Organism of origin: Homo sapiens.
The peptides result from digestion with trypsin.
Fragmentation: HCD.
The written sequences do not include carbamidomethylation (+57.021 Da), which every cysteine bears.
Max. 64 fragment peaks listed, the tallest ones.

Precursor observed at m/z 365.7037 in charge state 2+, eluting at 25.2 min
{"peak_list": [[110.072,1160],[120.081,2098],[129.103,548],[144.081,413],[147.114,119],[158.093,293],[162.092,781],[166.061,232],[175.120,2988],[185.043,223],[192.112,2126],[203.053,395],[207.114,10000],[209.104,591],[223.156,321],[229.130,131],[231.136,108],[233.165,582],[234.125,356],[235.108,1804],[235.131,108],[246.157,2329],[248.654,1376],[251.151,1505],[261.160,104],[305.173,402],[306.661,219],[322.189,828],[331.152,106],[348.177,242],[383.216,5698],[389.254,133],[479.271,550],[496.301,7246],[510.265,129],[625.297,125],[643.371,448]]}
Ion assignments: 175.120 -> y1 | 246.157 -> y2 | 383.216 -> y3 | 496.301 -> y4 | 248.654 -> y4^2 | 643.371 -> y5 | 322.189 -> y5^2 | 235.108 -> b2 | 158.093 -> y1-NH3 | 229.130 -> y2-NH3 | 479.271 -> y4-NH3 | 234.125 -> b4-H2O^2 | 207.114 -> a2 | 209.104 -> internal HA | 223.156 -> internal LH-CO | 233.165 -> internal FL-CO | 251.151 -> internal LH | 261.160 -> internal FL | 110.072 -> imm. H | 120.081 -> imm. F
Top hit: SFLHAR (almost certain)
Modified residues: none
Formula: C33H51N11O8
Intensity explained: 86%
Source protein: 26S proteasome non-ATPase regulatory subunit 3 (PSMD3, O43242)
Residues: 229-234
Species: Homo sapiens
Order not shown by the fragments: none